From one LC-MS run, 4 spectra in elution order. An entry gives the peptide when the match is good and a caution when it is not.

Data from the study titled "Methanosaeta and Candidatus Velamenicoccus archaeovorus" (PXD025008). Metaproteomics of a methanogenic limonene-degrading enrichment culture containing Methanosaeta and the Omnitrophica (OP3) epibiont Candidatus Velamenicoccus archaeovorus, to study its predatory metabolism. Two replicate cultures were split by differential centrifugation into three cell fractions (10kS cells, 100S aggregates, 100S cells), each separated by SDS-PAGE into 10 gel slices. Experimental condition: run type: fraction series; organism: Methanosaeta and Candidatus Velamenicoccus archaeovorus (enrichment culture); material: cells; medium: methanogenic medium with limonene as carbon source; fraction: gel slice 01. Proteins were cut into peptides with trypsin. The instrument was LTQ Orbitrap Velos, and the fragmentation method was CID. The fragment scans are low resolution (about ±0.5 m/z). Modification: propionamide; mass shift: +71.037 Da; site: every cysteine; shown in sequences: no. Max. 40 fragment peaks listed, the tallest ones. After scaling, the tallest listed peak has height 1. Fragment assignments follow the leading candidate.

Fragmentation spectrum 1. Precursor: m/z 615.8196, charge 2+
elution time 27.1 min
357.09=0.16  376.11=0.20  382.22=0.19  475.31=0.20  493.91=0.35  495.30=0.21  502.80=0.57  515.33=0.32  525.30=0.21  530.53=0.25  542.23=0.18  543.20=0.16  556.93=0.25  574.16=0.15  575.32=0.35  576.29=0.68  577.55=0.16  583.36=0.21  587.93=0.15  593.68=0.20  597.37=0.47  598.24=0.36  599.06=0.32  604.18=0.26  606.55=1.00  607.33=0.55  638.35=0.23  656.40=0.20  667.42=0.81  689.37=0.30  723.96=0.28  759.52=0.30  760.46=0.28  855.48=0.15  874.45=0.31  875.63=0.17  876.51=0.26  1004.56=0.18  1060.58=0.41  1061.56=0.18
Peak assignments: 357.09: b4, 376.11: y3, 475.31: y4, 525.30: b6-NH3, 542.23: b6, 576.29: y5, 606.55: p-H2O++, 638.35: b7-NH3, 689.37: y6, 760.46: y7, 855.48: b9, 874.45: y8, 875.63: y8 isotope, 1060.58: y10, 1061.56: y10 isotope
Candidate: AVDANAITVNN[Deamidated]K, uncertain, 60%; AVDANAITVN[Deamidated]NK, uncertain, 40%
Precursor neutral mass: 1229.625 Da

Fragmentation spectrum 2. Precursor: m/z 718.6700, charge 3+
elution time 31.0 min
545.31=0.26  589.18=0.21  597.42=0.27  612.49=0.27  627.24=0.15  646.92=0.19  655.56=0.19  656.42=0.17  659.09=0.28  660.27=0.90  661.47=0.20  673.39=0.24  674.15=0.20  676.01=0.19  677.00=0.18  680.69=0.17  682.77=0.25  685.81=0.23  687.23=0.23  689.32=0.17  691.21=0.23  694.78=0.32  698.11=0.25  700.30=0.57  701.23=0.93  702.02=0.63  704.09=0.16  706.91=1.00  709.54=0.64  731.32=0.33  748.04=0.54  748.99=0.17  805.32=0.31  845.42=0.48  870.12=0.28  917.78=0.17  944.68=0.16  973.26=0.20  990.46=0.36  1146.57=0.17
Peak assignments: 545.31: y4, 627.24: b7, 655.56: b13++, 660.27: y5, 661.47: y5 isotope, 706.91: y12++, 731.32: y6, 748.04: b15++, 805.32: b16++, 845.42: y7, 870.12: b17++, 990.46: b19++, 1146.57: b12
Candidate: KGAIAEGN[Deamidated]TTSDYNADEIQR, probable, 90%
Matched intensity: 40% | Precursor neutral mass: 2152.988 Da | Stretches of unproven order: K1-G7, T9-D12, I18-Q19

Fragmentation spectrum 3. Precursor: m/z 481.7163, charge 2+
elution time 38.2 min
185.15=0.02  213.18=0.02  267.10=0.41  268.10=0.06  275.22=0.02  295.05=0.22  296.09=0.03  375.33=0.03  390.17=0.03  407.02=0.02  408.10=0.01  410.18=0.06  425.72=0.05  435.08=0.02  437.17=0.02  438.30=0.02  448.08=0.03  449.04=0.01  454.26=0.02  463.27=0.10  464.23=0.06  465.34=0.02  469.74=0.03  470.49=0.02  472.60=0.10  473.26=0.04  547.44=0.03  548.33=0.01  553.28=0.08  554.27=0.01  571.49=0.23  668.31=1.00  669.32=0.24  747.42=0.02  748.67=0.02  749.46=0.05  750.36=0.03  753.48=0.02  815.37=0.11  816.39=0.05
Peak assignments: 267.10: a2, 275.22: y3, 295.05: b2, 390.17: y4, 410.18: b3, 472.60: p-H2O++, 553.28: y5, 554.27: y5 isotope, 668.31: y6, 669.32: y6 isotope, 815.37: y7
Candidate: FFDYDGAK, secure, 99%
Matched intensity: 68% | Precursor neutral mass: 961.418 Da | Stretches of unproven order: G6-K8

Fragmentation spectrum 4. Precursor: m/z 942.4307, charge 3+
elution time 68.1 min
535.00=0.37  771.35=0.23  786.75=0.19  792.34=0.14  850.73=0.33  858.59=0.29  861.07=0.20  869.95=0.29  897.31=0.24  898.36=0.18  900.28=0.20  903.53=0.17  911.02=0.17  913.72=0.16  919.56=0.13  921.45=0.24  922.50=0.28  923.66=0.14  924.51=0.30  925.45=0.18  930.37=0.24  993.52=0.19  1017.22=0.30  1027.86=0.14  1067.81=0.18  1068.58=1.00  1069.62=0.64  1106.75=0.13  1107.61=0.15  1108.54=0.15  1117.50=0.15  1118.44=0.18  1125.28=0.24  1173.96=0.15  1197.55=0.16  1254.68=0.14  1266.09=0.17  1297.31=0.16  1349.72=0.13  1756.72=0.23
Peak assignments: 535.00: y8++, 771.35: y5, 786.75: y13++, 792.34: b8, 850.73: y14++, 869.95: b17-H2O++, 900.28: y15++, 921.45: b9-H2O, 1017.22: y17++, 1027.86: b20++, 1067.81: y18++, 1068.58: y8, 1069.62: y8 isotope, 1118.44: y19++, 1197.55: y9, 1266.09: b23++, 1297.31: y23++, 1756.72: b17
Candidate: GCEGATTTFSVQAESSEPLSYQWFK picked at isotope +1, probable, 90%
Matched intensity: 55% | Precursor neutral mass: 2824.270 Da (M+1 peak) | Stretches of unproven order: G1-C2, E3-T6, F9-S10, A13-S16, P18-S20, Y21-W23, F24-K25